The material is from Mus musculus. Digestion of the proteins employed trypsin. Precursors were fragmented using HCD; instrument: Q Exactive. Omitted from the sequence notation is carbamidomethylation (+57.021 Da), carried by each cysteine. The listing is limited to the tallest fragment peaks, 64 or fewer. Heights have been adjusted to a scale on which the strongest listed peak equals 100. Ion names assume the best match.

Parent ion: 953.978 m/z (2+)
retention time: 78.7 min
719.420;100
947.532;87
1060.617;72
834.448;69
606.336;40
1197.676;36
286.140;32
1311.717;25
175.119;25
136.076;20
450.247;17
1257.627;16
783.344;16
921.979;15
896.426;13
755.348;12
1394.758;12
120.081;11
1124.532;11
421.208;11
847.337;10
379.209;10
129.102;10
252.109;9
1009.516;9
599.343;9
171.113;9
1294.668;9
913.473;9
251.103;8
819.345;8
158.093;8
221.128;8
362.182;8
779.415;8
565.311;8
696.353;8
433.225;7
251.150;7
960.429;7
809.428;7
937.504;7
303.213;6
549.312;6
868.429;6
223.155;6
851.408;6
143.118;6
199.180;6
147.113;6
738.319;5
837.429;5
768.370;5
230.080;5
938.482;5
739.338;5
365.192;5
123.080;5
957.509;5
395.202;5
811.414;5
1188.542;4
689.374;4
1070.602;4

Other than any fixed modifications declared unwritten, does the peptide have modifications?
Yes. Reportable: oxidation on M5.

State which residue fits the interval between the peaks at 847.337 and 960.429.
Gap 113.092: leucine or isoleucine (L/I), residue mass 113.084.

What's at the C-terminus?
Arginine [R].

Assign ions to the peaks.
175.119 y1; 379.209 y3; 450.247 y4; 549.312 y5; 606.336 y6; 719.420 y7; 834.448 y8; 947.532 y9; 1060.617 y10; 1197.676 y11; 599.343 y11 2+; 1311.717 y12; 811.414 y14 2+; 171.113 b2; 286.140 b3; 847.337 b7; 960.429 b8; 1188.542 b10; 158.093 y1-NH3; 362.182 y3-NH3; 433.225 y4-NH3; 1394.758 y13-CH4SO; 779.415 y14-CH4SO 2+; 783.344 b7-CH4SO; 896.426 b8-CH4SO; 1009.516 b9-CH4SO; 1124.532 b10-CH4SO; 143.118 a2; 819.345 a7; 921.979 precursor-CH4SO 2+; 223.155 int(HL-CO); 251.150 int(HL); 252.109 int(NH); 365.192 int(NHL); 120.081 F immonium; 136.076 Y immonium

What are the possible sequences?
VADYM[+15.9949]NHLIDIGVAGFR [secure, 99%]

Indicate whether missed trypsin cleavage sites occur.
No, none.